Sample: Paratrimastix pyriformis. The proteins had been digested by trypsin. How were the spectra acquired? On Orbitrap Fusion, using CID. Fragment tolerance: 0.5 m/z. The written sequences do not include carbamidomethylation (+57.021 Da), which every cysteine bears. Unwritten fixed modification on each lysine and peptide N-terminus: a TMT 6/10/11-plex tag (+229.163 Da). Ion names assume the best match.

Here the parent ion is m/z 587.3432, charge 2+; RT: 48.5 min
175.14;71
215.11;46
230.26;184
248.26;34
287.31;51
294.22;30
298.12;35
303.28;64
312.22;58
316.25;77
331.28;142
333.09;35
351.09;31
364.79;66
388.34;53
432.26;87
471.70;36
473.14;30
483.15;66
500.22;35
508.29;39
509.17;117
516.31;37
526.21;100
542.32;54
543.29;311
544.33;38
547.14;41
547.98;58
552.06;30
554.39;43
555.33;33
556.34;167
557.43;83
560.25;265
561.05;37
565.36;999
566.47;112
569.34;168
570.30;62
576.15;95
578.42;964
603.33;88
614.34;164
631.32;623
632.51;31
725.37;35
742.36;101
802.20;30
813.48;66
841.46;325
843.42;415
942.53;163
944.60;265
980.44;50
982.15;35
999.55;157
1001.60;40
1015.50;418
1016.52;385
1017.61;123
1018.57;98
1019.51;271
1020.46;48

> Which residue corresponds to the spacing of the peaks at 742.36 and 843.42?
The match is threonine (T): gap 101.06, residue mass 101.05.

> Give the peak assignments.
175.14 y1 +R | 333.09 y3 +TG | 543.29 y5 +PL | 614.34 y6 +A | 742.36 y7 +Q | 843.42 y8 +T | 331.28 b1 +T | 432.26 b2 +T | 560.25 b3 +Q | 631.32 b4 +A | 841.46 b6 +PL | 942.53 b7 +T | 999.55 b8 +G | 215.11 y2-17 | 526.21 y5-17 | 725.37 y7-17 | 542.32 b3-18 | 303.28 a1 | 603.33 a4 | 813.48 a6 | 578.42 p-18(2+) | 544.33 y5 M+1 | 561.05 b3 M+1 | 632.51 b4 M+1

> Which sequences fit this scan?
TTQAPLTGR, secure, 99%

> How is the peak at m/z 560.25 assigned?
The signal at m/z 560.25 is annotated b3: the first 3 residues (TTQ), charge 1+.

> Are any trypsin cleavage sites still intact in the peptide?
Missed cleavages: none.

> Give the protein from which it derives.
Uncharacterized protein (PAPYR_8277, A0ABQ8UDD6), residues 75 to 83.